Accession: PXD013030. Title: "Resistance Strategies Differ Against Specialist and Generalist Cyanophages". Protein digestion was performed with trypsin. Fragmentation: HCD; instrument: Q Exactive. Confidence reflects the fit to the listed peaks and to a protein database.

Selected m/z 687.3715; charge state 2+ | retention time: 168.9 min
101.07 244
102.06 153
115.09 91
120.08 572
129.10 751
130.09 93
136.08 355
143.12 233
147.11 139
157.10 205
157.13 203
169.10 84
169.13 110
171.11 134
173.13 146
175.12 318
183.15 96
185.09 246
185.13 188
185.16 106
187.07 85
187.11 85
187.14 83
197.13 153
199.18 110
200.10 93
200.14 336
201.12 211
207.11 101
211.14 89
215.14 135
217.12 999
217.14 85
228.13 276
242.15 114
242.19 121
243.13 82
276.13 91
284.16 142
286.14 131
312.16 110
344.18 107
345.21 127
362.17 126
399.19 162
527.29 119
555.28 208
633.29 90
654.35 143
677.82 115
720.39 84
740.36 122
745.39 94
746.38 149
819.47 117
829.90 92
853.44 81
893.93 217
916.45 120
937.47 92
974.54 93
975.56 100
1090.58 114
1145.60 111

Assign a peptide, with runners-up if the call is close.
SPVDGVVFDLKPT
P(correct): 99%

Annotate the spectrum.
102.06 = y1-H2O, 120.08 = imm. F, 157.10 = a2, 185.09 = b2, 217.12 = y2, 284.16 = b3, 312.16 = int. PVD, 345.21 = y3, 362.17 = int. VFD, 399.19 = b4, 527.29 = a6, 555.28 = b6, 654.35 = b7, 720.39 = y6, 819.47 = y7, 916.45 = b9, 975.56 = y9, 1090.58 = y10

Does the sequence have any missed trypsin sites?
No, none.